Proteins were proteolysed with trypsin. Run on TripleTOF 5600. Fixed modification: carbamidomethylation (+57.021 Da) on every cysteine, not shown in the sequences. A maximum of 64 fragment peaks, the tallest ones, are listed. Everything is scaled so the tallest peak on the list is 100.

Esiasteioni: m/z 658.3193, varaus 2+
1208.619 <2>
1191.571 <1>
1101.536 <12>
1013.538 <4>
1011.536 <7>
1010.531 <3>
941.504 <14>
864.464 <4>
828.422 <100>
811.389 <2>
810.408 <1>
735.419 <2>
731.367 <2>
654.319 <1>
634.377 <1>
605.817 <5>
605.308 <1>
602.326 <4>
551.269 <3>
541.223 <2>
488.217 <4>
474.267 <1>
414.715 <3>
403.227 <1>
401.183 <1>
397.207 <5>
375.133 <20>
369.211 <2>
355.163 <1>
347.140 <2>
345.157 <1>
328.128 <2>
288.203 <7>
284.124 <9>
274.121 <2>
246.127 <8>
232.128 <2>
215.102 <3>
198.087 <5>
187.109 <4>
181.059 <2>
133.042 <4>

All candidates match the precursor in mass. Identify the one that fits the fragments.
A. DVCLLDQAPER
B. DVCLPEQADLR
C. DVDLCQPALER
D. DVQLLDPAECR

Answer: B, DVCLPEQADLR. Matched b and y ion counts: 8 for A, 13 for B, 3 for C and 3 for D.

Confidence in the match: 0.99
Fragment matches: 828.422 y7; 375.133 b3; 941.504 y8; 1101.536 y9; 246.127 internal CL-CO; 288.203 y2; 602.326 y5; 187.109 a2; 488.217 b4; 133.042 imm. C(cam); 414.715 y7^2+; 215.102 b2; 551.269 y9^2+; 347.140 a3; 274.121 internal CL; 811.389 y7-NH3; 541.223 internal PEQAD; 731.367 y6; 355.163 internal PEQ; 474.267 y4; 403.227 y3; 810.408 y7-H2O